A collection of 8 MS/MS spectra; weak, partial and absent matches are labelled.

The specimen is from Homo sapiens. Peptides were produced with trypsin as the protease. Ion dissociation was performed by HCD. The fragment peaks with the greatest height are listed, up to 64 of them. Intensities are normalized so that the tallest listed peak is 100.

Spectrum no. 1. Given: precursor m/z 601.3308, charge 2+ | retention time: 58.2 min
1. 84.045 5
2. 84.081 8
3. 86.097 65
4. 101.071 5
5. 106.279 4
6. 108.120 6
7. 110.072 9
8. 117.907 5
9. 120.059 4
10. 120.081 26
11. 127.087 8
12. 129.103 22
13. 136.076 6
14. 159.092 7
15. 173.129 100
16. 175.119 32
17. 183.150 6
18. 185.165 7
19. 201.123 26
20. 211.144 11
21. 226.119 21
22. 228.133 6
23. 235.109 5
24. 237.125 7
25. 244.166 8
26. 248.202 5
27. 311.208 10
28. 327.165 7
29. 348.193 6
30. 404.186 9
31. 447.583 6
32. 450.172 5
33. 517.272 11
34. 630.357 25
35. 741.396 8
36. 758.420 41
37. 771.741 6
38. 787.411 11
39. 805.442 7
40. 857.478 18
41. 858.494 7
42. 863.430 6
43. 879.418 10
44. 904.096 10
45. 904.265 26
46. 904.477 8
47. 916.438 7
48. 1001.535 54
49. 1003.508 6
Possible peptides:
1. SLGSVQLINDR: moderate, 65%
2. SLGSVQLINN[Deamidated]R: very weak, 20%
Matched peaks, assuming the first:
1. 84.045 5 <Q-NH3 immonium>
2. 84.081 8 <none>
3. 86.097 65 <L/I immonium>
4. 101.071 5 <Q immonium>
5. 106.279 4 <none>
6. 108.120 6 <none>
7. 110.072 9 <none>
8. 117.907 5 <none>
9. 120.059 4 <none>
10. 120.081 26 <none>
11. 127.087 8 <none>
12. 129.103 22 <none>
13. 136.076 6 <none>
14. 159.092 7 <none>
15. 173.129 100 <a2>
16. 175.119 32 <y1>
17. 183.150 6 <none>
18. 185.165 7 <none>
19. 201.123 26 <b2>
20. 211.144 11 <none>
21. 226.119 21 <none>
22. 228.133 6 <int(VQ)>
23. 235.109 5 <none>
24. 237.125 7 <none>
25. 244.166 8 <none>
26. 248.202 5 <none>
27. 311.208 10 <none>
28. 327.165 7 <b4-H2O>
29. 348.193 6 <none>
30. 404.186 9 <y3>
31. 447.583 6 <none>
32. 450.172 5 <none>
33. 517.272 11 <y4>
34. 630.357 25 <y5>
35. 741.396 8 <none>
36. 758.420 41 <y6>
37. 771.741 6 <none>
38. 787.411 11 <none>
39. 805.442 7 <none>
40. 857.478 18 <y7>
41. 858.494 7 <none>
42. 863.430 6 <none>
43. 879.418 10 <none>
44. 904.096 10 <none>
45. 904.265 26 <none>
46. 904.477 8 <none>
47. 916.438 7 <none>
48. 1001.535 54 <y9>
49. 1003.508 6 <none>

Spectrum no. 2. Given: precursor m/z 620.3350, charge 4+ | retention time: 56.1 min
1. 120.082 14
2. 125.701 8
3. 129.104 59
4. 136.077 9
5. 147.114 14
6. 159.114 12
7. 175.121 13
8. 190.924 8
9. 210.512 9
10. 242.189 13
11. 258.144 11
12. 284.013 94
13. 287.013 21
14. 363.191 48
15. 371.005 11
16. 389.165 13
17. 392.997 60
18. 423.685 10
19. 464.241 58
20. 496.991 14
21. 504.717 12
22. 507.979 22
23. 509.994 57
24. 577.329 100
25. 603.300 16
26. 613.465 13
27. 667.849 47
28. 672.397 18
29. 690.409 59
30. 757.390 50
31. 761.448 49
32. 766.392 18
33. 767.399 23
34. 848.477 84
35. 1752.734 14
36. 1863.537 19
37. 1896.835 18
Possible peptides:
1. LKLWMAAM[Oxidation]KEDPTVSALLTSEK: strong, 85%
2. LKLWM[Oxidation]AAMKEDPTVSALLTSEK: very weak, 5%
Matched peaks, assuming the first:
1. 120.082 14 <none>
2. 125.701 8 <none>
3. 129.104 59 <y1-H2O>
4. 136.077 9 <none>
5. 147.114 14 <y1>
6. 159.114 12 <none>
7. 175.121 13 <none>
8. 190.924 8 <none>
9. 210.512 9 <none>
10. 242.189 13 <b2>
11. 258.144 11 <y2-H2O>
12. 284.013 94 <none>
13. 287.013 21 <none>
14. 363.191 48 <y3>
15. 371.005 11 <none>
16. 389.165 13 <int(WMA)>
17. 392.997 60 <none>
18. 423.685 10 <none>
19. 464.241 58 <y4>
20. 496.991 14 <none>
21. 504.717 12 <none>
22. 507.979 22 <none>
23. 509.994 57 <none>
24. 577.329 100 <y5>
25. 603.300 16 <none>
26. 613.465 13 <none>
27. 667.849 47 <none>
28. 672.397 18 <b5>
29. 690.409 59 <y6>
30. 757.390 50 <b13-H2O++>
31. 761.448 49 <y7>
32. 766.392 18 <b13++>
33. 767.399 23 <none>
34. 848.477 84 <y8>
35. 1752.734 14 <none>
36. 1863.537 19 <none>
37. 1896.835 18 <none>

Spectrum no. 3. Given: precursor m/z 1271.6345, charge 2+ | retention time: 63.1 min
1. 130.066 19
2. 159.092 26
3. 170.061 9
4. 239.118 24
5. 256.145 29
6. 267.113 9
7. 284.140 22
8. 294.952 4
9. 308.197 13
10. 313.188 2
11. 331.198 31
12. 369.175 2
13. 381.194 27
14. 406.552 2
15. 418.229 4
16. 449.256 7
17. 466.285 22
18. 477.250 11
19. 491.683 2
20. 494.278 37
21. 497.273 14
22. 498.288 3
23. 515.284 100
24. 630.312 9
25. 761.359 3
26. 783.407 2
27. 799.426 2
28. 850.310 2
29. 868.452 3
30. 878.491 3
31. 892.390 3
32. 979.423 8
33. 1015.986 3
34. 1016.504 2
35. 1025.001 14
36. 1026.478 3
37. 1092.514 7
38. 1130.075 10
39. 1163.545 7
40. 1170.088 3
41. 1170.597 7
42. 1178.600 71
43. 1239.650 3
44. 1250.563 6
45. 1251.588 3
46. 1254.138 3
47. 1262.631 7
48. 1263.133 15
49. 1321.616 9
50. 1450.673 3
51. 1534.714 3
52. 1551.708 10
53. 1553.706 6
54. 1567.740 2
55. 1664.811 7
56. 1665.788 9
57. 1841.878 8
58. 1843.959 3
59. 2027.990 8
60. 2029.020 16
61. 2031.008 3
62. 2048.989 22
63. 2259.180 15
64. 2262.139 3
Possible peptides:
1. WPPLP[Oxidation]GTLLTEASALSMMDPSPSK: very strong, 99%
Matched peaks:
1. 130.066 19 <none>
2. 159.092 26 <W immonium>
3. 170.061 9 <none>
4. 239.118 24 <none>
5. 256.145 29 <a2>
6. 267.113 9 <none>
7. 284.140 22 <b2>
8. 294.952 4 <none>
9. 308.197 13 <int(PPL)>
10. 313.188 2 <y3-H2O>
11. 331.198 31 <y3>
12. 369.175 2 <none>
13. 381.194 27 <b3>
14. 406.552 2 <none>
15. 418.229 4 <y4>
16. 449.256 7 <none>
17. 466.285 22 <a4>
18. 477.250 11 <none>
19. 491.683 2 <none>
20. 494.278 37 <b4>
21. 497.273 14 <y5-H2O>
22. 498.288 3 <none>
23. 515.284 100 <y5>
24. 630.312 9 <y6>
25. 761.359 3 <y7>
26. 783.407 2 <none>
27. 799.426 2 <none>
28. 850.310 2 <none>
29. 868.452 3 <none>
30. 878.491 3 <b8>
31. 892.390 3 <y8>
32. 979.423 8 <y9>
33. 1015.986 3 <y20-H2O++>
34. 1016.504 2 <y20-NH3++>
35. 1025.001 14 <y20++>
36. 1026.478 3 <none>
37. 1092.514 7 <y10>
38. 1130.075 10 <y22++>
39. 1163.545 7 <y11>
40. 1170.088 3 <y23-NH3++>
41. 1170.597 7 <none>
42. 1178.600 71 <y23++>
43. 1239.650 3 <none>
44. 1250.563 6 <y12>
45. 1251.588 3 <none>
46. 1254.138 3 <none>
47. 1262.631 7 <prec-H2O++>
48. 1263.133 15 <prec-NH3++>
49. 1321.616 9 <y13>
50. 1450.673 3 <y14>
51. 1534.714 3 <none>
52. 1551.708 10 <y15>
53. 1553.706 6 <none>
54. 1567.740 2 <none>
55. 1664.811 7 <y16>
56. 1665.788 9 <none>
57. 1841.878 8 <none>
58. 1843.959 3 <none>
59. 2027.990 8 <b19>
60. 2029.020 16 <none>
61. 2031.008 3 <y20-H2O>
62. 2048.989 22 <y20>
63. 2259.180 15 <none>
64. 2262.139 3 <none>

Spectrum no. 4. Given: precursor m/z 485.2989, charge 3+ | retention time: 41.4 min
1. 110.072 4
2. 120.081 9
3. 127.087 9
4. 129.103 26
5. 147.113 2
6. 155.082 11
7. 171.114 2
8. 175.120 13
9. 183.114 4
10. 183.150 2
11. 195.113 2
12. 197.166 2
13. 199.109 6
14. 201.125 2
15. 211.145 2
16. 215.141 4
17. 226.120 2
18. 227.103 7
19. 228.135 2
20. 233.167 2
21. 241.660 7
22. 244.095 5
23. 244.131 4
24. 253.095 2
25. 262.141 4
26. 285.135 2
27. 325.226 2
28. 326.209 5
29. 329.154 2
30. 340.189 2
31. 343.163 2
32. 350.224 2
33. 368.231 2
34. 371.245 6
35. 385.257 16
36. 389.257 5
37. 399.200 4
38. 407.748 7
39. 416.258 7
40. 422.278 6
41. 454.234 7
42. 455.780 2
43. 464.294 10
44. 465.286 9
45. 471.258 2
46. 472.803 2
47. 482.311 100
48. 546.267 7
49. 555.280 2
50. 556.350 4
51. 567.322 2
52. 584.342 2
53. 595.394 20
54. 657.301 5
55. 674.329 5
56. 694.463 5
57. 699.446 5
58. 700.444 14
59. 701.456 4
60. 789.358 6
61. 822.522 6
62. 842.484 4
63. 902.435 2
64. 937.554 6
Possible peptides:
1. KFLKDQVLPPLR: strong, 90%
Matched peaks:
1. 110.072 4 <none>
2. 120.081 9 <F immonium>
3. 127.087 9 <none>
4. 129.103 26 <none>
5. 147.113 2 <none>
6. 155.082 11 <none>
7. 171.114 2 <none>
8. 175.120 13 <y1>
9. 183.114 4 <none>
10. 183.150 2 <int(LP-CO)>
11. 195.113 2 <int(PP)>
12. 197.166 2 <none>
13. 199.109 6 <none>
14. 201.125 2 <none>
15. 211.145 2 <int(LP)>
16. 215.141 4 <none>
17. 226.120 2 <none>
18. 227.103 7 <none>
19. 228.135 2 <int(QV)>
20. 233.167 2 <none>
21. 241.660 7 <y4++>
22. 244.095 5 <int(DQ)>
23. 244.131 4 <int(KD)>
24. 253.095 2 <none>
25. 262.141 4 <none>
26. 285.135 2 <none>
27. 325.226 2 <none>
28. 326.209 5 <none>
29. 329.154 2 <none>
30. 340.189 2 <none>
31. 343.163 2 <int(DQV)>
32. 350.224 2 <none>
33. 368.231 2 <y3-NH3>
34. 371.245 6 <b3-H2O>
35. 385.257 16 <y3>
36. 389.257 5 <b3>
37. 399.200 4 <none>
38. 407.748 7 <none>
39. 416.258 7 <none>
40. 422.278 6 <none>
41. 454.234 7 <none>
42. 455.780 2 <none>
43. 464.294 10 <none>
44. 465.286 9 <y4-NH3>
45. 471.258 2 <int(KDQV)>
46. 472.803 2 <none>
47. 482.311 100 <y4>
48. 546.267 7 <none>
49. 555.280 2 <none>
50. 556.350 4 <none>
51. 567.322 2 <none>
52. 584.342 2 <none>
53. 595.394 20 <y5>
54. 657.301 5 <none>
55. 674.329 5 <none>
56. 694.463 5 <y6>
57. 699.446 5 <none>
58. 700.444 14 <none>
59. 701.456 4 <none>
60. 789.358 6 <none>
61. 822.522 6 <y7>
62. 842.484 4 <b7-NH3>
63. 902.435 2 <none>
64. 937.554 6 <y8>

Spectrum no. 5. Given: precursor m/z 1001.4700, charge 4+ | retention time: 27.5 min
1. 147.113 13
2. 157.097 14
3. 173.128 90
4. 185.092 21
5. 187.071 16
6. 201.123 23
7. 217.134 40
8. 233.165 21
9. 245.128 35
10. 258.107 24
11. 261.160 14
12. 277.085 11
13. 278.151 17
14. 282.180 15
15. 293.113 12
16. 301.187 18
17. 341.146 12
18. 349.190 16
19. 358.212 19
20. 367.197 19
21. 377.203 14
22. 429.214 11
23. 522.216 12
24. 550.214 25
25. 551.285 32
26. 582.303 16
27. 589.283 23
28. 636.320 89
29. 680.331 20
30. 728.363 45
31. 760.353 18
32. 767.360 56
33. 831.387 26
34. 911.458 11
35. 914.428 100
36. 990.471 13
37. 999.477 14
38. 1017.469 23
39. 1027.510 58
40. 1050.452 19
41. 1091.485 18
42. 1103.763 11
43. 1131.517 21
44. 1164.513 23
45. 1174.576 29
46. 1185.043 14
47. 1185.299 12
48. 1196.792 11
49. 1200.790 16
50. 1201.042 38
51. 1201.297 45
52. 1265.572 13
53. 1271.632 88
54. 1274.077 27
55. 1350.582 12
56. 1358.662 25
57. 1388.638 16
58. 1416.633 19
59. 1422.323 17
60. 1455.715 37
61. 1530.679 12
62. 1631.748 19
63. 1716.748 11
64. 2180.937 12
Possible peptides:
1. GEAYEPLAWNPEESTGGPHSAPPTAPSPFLFSETTAMK at M+1: strong, 90%
Matched peaks:
1. 147.113 13 <y1>
2. 157.097 14 <int(PS-CO)>
3. 173.128 90 <none>
4. 185.092 21 <int(PS)>
5. 187.071 16 <b2>
6. 201.123 23 <none>
7. 217.134 40 <int(PF-CO)>
8. 233.165 21 <int(FL-CO)>
9. 245.128 35 <int(PF)>
10. 258.107 24 <b3>
11. 261.160 14 <int(FL)>
12. 277.085 11 <none>
13. 278.151 17 <y2>
14. 282.180 15 <int(PLA)>
15. 293.113 12 <int(YE)>
16. 301.187 18 <none>
17. 341.146 12 <int(NPE)>
18. 349.190 16 <y3>
19. 358.212 19 <int(PFL)>
20. 367.197 19 <int(APPT)>
21. 377.203 14 <none>
22. 429.214 11 <int(PSPF)>
23. 522.216 12 <a5>
24. 550.214 25 <b5>
25. 551.285 32 <y5>
26. 582.303 16 <int(PLAWN)>
27. 589.283 23 <none>
28. 636.320 89 <y11++>
29. 680.331 20 <y6>
30. 728.363 45 <y13++>
31. 760.353 18 <b7>
32. 767.360 56 <y7>
33. 831.387 26 <b8>
34. 911.458 11 <y17++>
35. 914.428 100 <y8>
36. 990.471 13 <none>
37. 999.477 14 <none>
38. 1017.469 23 <b9>
39. 1027.510 58 <y9>
40. 1050.452 19 <none>
41. 1091.485 18 <none>
42. 1103.763 11 <none>
43. 1131.517 21 <b10>
44. 1164.513 23 <none>
45. 1174.576 29 <y10>
46. 1185.043 14 <none>
47. 1185.299 12 <none>
48. 1196.792 11 <none>
49. 1200.790 16 <none>
50. 1201.042 38 <none>
51. 1201.297 45 <none>
52. 1265.572 13 <b25-NH3++>
53. 1271.632 88 <y11>
54. 1274.077 27 <b25++>
55. 1350.582 12 <none>
56. 1358.662 25 <y12>
57. 1388.638 16 <none>
58. 1416.633 19 <none>
59. 1422.323 17 <none>
60. 1455.715 37 <y13>
61. 1530.679 12 <none>
62. 1631.748 19 <none>
63. 1716.748 11 <none>
64. 2180.937 12 <b21>

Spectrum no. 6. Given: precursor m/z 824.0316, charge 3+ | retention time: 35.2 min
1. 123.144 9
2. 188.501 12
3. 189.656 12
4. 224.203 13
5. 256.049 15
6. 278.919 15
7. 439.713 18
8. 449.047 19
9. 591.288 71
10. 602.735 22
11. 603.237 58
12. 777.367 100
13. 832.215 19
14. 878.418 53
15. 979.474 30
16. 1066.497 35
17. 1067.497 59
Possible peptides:
1. LPSSSEDSDDNGSLSTTWSQNSR: weak, 60%
Matched peaks:
1. 123.144 9 <none>
2. 188.501 12 <none>
3. 189.656 12 <none>
4. 224.203 13 <none>
5. 256.049 15 <none>
6. 278.919 15 <none>
7. 439.713 18 <y7++>
8. 449.047 19 <none>
9. 591.288 71 <y5>
10. 602.735 22 <none>
11. 603.237 58 <none>
12. 777.367 100 <y6>
13. 832.215 19 <none>
14. 878.418 53 <y7>
15. 979.474 30 <y8>
16. 1066.497 35 <y9>
17. 1067.497 59 <none>

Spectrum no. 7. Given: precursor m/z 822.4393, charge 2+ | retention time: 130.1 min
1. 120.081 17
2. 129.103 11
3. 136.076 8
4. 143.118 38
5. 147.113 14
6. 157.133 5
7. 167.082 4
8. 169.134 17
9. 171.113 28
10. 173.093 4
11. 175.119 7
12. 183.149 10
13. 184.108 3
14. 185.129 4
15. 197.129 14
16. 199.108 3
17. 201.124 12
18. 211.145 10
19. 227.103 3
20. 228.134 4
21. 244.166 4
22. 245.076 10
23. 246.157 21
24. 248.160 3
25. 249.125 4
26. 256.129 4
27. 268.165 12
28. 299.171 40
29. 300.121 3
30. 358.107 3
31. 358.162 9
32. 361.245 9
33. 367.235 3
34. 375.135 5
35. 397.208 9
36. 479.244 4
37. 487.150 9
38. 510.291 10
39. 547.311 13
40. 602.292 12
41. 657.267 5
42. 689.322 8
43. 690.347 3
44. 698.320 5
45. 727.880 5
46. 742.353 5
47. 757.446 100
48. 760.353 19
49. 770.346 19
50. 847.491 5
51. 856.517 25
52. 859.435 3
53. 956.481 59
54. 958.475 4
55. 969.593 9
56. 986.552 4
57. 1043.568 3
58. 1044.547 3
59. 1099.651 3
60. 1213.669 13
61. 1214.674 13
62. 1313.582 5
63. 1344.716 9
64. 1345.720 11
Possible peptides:
1. AVQMDELVPLGELTK at M+1: strong, 90%
Matched peaks:
1. 120.081 17 <none>
2. 129.103 11 <y1-H2O>
3. 136.076 8 <none>
4. 143.118 38 <a2>
5. 147.113 14 <y1>
6. 157.133 5 <none>
7. 167.082 4 <none>
8. 169.134 17 <int(VP-CO)>
9. 171.113 28 <b2>
10. 173.093 4 <none>
11. 175.119 7 <none>
12. 183.149 10 <int(PL-CO)>
13. 184.108 3 <none>
14. 185.129 4 <none>
15. 197.129 14 <int(VP)>
16. 199.108 3 <none>
17. 201.124 12 <none>
18. 211.145 10 <int(PL)>
19. 227.103 3 <none>
20. 228.134 4 <int(VQ)>
21. 244.166 4 <none>
22. 245.076 10 <int(DE)>
23. 246.157 21 <none>
24. 248.160 3 <y2>
25. 249.125 4 <none>
26. 256.129 4 <none>
27. 268.165 12 <int(PLG)>
28. 299.171 40 <b3>
29. 300.121 3 <none>
30. 358.107 3 <none>
31. 358.162 9 <int(DEL)>
32. 361.245 9 <y3>
33. 367.235 3 <int(VPLG)>
34. 375.135 5 <int(QMD)>
35. 397.208 9 <int(PLGE)>
36. 479.244 4 <none>
37. 487.150 9 <none>
38. 510.291 10 <int(PLGEL)>
39. 547.311 13 <y5>
40. 602.292 12 <none>
41. 657.267 5 <none>
42. 689.322 8 <none>
43. 690.347 3 <none>
44. 698.320 5 <none>
45. 727.880 5 <y13-H2O++>
46. 742.353 5 <none>
47. 757.446 100 <y7>
48. 760.353 19 <none>
49. 770.346 19 <b7-NH3>
50. 847.491 5 <none>
51. 856.517 25 <y8>
52. 859.435 3 <none>
53. 956.481 59 <none>
54. 958.475 4 <none>
55. 969.593 9 <y9>
56. 986.552 4 <none>
57. 1043.568 3 <none>
58. 1044.547 3 <none>
59. 1099.651 3 <none>
60. 1213.669 13 <y11>
61. 1214.674 13 <y11 isotope>
62. 1313.582 5 <none>
63. 1344.716 9 <y12>
64. 1345.720 11 <y12 isotope>

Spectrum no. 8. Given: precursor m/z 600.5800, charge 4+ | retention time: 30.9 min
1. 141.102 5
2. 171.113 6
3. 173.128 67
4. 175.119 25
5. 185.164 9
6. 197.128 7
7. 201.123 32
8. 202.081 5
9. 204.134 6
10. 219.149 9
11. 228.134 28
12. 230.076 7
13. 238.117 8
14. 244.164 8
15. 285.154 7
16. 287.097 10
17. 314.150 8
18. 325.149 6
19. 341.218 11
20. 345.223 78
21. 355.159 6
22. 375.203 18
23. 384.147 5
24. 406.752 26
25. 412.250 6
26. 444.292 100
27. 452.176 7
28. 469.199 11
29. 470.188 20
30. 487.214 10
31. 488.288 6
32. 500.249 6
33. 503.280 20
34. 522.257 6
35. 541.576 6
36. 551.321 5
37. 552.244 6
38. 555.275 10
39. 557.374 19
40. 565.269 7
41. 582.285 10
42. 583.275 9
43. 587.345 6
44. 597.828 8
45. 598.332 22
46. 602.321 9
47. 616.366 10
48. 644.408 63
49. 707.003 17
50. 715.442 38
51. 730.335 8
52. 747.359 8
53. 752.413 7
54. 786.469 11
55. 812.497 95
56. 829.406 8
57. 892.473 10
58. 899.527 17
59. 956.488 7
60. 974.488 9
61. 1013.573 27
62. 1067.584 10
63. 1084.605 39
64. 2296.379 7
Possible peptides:
1. SIDNGIFVQLVQANSPASLVGLR at M+1: weak, 55%
2. SIDNGIFVQLVQ[Deamidated]ANSPASLVGLR: very weak, 35%
Matched peaks, assuming the first:
1. 141.102 5 <none>
2. 171.113 6 <int(GI)>
3. 173.128 67 <a2>
4. 175.119 25 <y1>
5. 185.164 9 <none>
6. 197.128 7 <none>
7. 201.123 32 <b2>
8. 202.081 5 <int(NS)>
9. 204.134 6 <none>
10. 219.149 9 <none>
11. 228.134 28 <int(VQ)>
12. 230.076 7 <int(DN)>
13. 238.117 8 <none>
14. 244.164 8 <none>
15. 285.154 7 <int(NGI)>
16. 287.097 10 <int(DNG)>
17. 314.150 8 <none>
18. 325.149 6 <none>
19. 341.218 11 <int(VQL)>
20. 345.223 78 <y3>
21. 355.159 6 <none>
22. 375.203 18 <int(FVQ)>
23. 384.147 5 <none>
24. 406.752 26 <y8++>
25. 412.250 6 <none>
26. 444.292 100 <y4>
27. 452.176 7 <none>
28. 469.199 11 <b5-H2O>
29. 470.188 20 <b5-NH3>
30. 487.214 10 <b5>
31. 488.288 6 <int(IFVQ)>
32. 500.249 6 <none>
33. 503.280 20 <none>
34. 522.257 6 <none>
35. 541.576 6 <none>
36. 551.321 5 <none>
37. 552.244 6 <none>
38. 555.275 10 <none>
39. 557.374 19 <y5>
40. 565.269 7 <none>
41. 582.285 10 <b6-H2O>
42. 583.275 9 <b6-NH3>
43. 587.345 6 <none>
44. 597.828 8 <y12-H2O++>
45. 598.332 22 <y12-H2O++ isotope>
46. 602.321 9 <none>
47. 616.366 10 <none>
48. 644.408 63 <y6>
49. 707.003 17 <none>
50. 715.442 38 <y7>
51. 730.335 8 <b7-NH3>
52. 747.359 8 <b7>
53. 752.413 7 <none>
54. 786.469 11 <none>
55. 812.497 95 <y8>
56. 829.406 8 <b8-NH3>
57. 892.473 10 <none>
58. 899.527 17 <y9>
59. 956.488 7 <b9-H2O>
60. 974.488 9 <b9>
61. 1013.573 27 <y10>
62. 1067.584 10 <y11-NH3>
63. 1084.605 39 <y11>
64. 2296.379 7 <none>